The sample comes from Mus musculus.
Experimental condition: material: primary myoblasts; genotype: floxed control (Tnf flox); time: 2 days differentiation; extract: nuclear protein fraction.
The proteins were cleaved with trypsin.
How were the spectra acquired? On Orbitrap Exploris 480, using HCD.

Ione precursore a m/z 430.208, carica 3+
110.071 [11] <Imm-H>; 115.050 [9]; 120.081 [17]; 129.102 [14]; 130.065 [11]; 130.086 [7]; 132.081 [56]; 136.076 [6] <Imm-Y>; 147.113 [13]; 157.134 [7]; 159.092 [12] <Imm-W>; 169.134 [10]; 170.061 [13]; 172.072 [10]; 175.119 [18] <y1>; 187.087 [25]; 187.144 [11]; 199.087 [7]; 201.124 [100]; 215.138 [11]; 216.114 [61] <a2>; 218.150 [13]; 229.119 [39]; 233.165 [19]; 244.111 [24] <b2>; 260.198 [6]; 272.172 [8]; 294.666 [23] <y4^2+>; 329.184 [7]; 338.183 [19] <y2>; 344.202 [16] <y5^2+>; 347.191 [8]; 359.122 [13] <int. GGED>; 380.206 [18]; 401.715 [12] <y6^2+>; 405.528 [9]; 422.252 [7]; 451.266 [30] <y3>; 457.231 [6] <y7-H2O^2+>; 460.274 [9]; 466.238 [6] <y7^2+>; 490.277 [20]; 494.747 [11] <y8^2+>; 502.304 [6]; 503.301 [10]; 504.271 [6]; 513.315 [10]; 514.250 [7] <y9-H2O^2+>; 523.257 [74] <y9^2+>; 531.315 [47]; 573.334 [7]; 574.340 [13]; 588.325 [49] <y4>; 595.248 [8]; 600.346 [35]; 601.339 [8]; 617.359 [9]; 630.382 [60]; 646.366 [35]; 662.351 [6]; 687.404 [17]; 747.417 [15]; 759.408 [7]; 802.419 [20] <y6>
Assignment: GWGGEDVHLYR (confidence 99%)
Modifications: none; Explained intensity: 35%; Observed mass: 1287.602 Da; Order taken from the database: G1-W2
Another precursor seems to contribute: DLVAIEAK/2 at m/z 429.75, with y1 147.113, y2 218.150, b2 229.119, y3 347.191, y4 460.274, y5 531.315, y6 630.382